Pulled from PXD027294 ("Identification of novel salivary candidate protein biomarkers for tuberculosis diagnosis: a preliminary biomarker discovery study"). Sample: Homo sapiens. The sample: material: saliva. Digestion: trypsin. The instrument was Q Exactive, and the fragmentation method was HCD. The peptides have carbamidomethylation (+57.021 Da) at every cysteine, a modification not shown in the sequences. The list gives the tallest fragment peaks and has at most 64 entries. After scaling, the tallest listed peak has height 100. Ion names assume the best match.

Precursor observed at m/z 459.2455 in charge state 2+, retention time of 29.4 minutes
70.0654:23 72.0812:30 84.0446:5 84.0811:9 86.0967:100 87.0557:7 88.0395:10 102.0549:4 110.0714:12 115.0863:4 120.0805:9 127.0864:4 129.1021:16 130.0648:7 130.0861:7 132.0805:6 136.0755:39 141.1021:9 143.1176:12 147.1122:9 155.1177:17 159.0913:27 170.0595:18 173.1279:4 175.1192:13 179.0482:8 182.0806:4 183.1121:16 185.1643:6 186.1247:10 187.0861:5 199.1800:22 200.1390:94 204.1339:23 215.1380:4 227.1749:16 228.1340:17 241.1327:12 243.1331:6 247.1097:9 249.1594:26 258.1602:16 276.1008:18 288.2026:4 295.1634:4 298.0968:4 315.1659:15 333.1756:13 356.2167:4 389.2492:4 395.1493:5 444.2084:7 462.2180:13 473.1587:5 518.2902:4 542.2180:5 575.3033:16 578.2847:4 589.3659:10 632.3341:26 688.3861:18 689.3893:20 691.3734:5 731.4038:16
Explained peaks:
V immonium: 72.0812
E-H2O immonium: 84.0446
L/I immonium: 86.0967
N immonium: 87.0557
E immonium: 102.0549
W immonium: 159.0913
y1: 175.1192
a2: 258.1602
y2: 288.2026
y3: 389.2492
internal VNET: 444.2084
y4: 518.2902
y5: 632.3341
y6: 731.4038
Candidate peptides:
* WVNETLR [probable, 95%]
Mods: none
Chemical formula: C41H64N12O12
Theoretical neutral mass: 916.4767 Da
Precursor error: -0.2 ppm
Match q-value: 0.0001
From protein: Plastin-2 (LCP1, P13796)
Position in protein: 524-530
Precursor neutral mass: 916.476 Da
Order not shown by the fragments: none